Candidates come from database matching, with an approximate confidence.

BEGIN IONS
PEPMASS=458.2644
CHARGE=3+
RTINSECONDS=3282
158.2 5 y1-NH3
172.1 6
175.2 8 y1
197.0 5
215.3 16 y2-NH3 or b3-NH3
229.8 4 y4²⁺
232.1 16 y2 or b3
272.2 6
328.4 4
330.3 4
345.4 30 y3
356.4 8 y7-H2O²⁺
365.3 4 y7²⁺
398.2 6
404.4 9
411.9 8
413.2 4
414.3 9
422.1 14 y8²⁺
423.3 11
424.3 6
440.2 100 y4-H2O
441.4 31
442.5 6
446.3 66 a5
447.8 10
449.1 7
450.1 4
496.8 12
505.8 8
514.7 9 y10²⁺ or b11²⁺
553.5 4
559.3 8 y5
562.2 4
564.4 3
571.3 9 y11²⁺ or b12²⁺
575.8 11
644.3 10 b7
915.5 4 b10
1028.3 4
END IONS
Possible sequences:
  GSSLEGIGLTILGR, near certain
Modifications: none | Mass error: -0.6 ppm | Cleavages seen: 6 of 13 | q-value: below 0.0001

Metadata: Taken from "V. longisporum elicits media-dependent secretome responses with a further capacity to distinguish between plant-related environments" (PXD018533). The sample comes from Verticillium longisporum. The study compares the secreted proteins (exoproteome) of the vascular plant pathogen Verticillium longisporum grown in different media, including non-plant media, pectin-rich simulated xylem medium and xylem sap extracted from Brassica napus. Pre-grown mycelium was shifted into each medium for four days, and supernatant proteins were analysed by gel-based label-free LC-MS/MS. Digestion of the proteins employed trypsin. Fragment spectra were generated by CID and measured on LTQ Orbitrap Velos. MS2 resolution: low (0.5 m/z tolerance).